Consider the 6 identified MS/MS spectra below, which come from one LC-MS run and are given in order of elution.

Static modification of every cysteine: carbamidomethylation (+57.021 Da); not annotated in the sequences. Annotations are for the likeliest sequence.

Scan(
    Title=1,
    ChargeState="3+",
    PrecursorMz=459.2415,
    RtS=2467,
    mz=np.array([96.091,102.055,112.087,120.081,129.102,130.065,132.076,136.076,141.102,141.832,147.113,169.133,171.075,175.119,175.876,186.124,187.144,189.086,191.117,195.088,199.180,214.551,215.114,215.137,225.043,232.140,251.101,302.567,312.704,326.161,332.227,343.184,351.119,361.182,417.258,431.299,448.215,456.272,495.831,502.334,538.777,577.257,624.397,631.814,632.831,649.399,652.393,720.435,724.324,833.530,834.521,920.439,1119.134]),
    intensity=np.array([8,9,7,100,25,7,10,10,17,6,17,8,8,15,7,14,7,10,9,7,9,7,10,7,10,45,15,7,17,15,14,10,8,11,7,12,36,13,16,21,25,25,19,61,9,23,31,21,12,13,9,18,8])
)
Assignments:
102.055  imm E
112.087  imm R-NH3
120.081  imm F
175.119  y1
215.114  y2-NH3
232.140  y2
361.182  y3
448.215  y4
456.272  b3
538.777  y9^2+
577.257  y5
624.397  a5
631.814  y10^2+
652.393  b5
724.324  y6
920.439  y8
Putative IDs:
1. LWRPVFESEGR	99%
Chemical formula: C63H94N18O17; Precursor error: -1.3 ppm; Share of listed intensity explained: 50%; Cleavages seen: 9 of 10; Protein: J domain-containing protein (ASPBRDRAFT_36090, A0A1L9UZ19)
Probably mixed in: NQSTIIAFAVGKK, 3+, precursor 459.60. Ions: y1 147.113, y3 332.227, y4 431.299, y5 502.334, y6 649.399, y7 720.435

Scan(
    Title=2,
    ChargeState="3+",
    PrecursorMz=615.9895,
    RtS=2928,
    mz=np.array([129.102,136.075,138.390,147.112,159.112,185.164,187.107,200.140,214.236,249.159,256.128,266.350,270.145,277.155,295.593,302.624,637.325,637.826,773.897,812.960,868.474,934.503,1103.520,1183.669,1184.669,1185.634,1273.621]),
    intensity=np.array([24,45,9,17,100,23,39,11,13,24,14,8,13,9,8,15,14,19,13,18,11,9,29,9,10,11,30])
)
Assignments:
129.102  y1-H2O
147.112  y1
159.112  a2
187.107  b2
637.325  y11^2+
637.826  y11^2+ iso1
773.897  y14^2+
1103.520  y9
1273.621  y11
Putative IDs:
1. SVLSSVGIDADEERLQK	90%
Chemical formula: C77H132N22O30; Precursor error: -0.7 ppm; Share of listed intensity explained: 52%; Cleavages seen: 5 of 16; Protein: 60S acidic ribosomal protein P2 (ASPBRDRAFT_43225, A0A1L9UJI5)

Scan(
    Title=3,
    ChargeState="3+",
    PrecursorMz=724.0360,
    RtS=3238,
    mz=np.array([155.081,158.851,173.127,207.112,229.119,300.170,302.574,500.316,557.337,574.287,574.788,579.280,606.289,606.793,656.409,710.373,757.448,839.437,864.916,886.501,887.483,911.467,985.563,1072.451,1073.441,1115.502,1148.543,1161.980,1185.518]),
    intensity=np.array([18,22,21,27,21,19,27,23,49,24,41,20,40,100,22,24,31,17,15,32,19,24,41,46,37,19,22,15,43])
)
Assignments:
500.316  y5
557.337  y6
579.280  b6
656.409  y7
757.448  y8
886.501  y9
985.563  y10
1072.451  b10
1185.518  b11
Putative IDs:
1. GDVLGHEFCGIVETVGPGAKK	90%
Chemical formula: C95H152N26O30S; Precursor error: -1.2 ppm; Share of listed intensity explained: 36%; Cleavages seen: 8 of 20; Protein: Alcohol dehydrogenase-like N-terminal domain-containing protein (ASPBRDRAFT_45633, A0A1L9UCB3)

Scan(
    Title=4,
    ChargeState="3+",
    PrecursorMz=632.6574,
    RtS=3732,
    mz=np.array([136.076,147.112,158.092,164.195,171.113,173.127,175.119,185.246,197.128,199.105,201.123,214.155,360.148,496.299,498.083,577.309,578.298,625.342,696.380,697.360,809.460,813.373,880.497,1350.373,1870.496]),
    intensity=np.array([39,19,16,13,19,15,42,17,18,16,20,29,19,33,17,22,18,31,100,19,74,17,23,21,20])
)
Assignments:
158.092  y1-NH3
171.113  a2
175.119  y1
199.105  b2
496.299  y4
625.342  y5
696.380  y6
697.360  y13-NH3^2+
809.460  y7
813.373  b8-H2O
880.497  y8
Putative IDs:
1. TPGETPFTANALAELAHR	90%
Chemical formula: C83H130N24O27; Precursor error: -1.8 ppm; Share of listed intensity explained: 57%; Cleavages seen: 7 of 17; Protein: Succinate-semialdehyde dehydrogenase (ASPBRDRAFT_44171, A0A1L9UHW1)

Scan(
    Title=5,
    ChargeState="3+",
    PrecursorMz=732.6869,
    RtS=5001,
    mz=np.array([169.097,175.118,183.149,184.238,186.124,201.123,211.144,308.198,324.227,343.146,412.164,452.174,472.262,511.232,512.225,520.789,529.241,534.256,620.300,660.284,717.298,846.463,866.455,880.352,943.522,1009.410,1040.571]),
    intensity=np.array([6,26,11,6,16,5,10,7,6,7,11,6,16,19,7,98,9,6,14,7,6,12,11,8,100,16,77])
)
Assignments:
175.118  y1
183.149  internal PL-CO
211.144  internal PL
308.198  internal PPL
324.227  internal PLL
343.146  b3
412.164  b4-H2O
472.262  y8^2+
511.232  b5-H2O
512.225  b5-NH3
520.789  y9^2+
529.241  b5
620.300  y5
660.284  b6
717.298  b7
846.463  y7
880.352  b8
943.522  y8
1009.410  b9
1040.571  y9
Putative IDs:
1. NPMSVMGYEFPPLLQTTDR	99%
Chemical formula: C97H150N24O30S2; Precursor error: -0.1 ppm; Share of listed intensity explained: 89%; Cleavages seen: 11 of 18; Protein: Peptidase metallopeptidase domain-containing protein (ASPBRDRAFT_36076, A0A1L9UZ32)

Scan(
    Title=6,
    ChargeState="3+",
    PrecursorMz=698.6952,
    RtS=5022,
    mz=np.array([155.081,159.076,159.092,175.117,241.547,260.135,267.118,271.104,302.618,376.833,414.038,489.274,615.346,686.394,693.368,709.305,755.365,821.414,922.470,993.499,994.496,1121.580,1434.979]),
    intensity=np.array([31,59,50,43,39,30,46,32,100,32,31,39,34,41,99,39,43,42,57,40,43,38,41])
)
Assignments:
155.081  internal PG
159.092  imm W
175.117  y1
260.135  a2
489.274  y4
615.346  internal PGFSLL
693.368  y6
821.414  y7
922.470  y8
993.499  y9
994.496  y9 iso1
1121.580  y10
Putative IDs:
1. WTPGFSLLAQATQGFSQVR	90%
Chemical formula: C96H144N26O27; Precursor error: -2.7 ppm; Share of listed intensity explained: 52%; Cleavages seen: 7 of 18; Protein: Cytochrome b-c1 complex subunit 2, mitochondrial (ASPBRDRAFT_56991, A0A1L9UC73)

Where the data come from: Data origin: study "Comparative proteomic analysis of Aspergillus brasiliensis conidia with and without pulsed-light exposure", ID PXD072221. organism=Aspergillus brasiliensis CBS 101740. Recorded for this sample: strain: CBS 101740; material: conidia; treatment: pulsed light; dose: 1.24 J/cm2. The digest was prepared with trypsin. Source instrument: Q Exactive HF.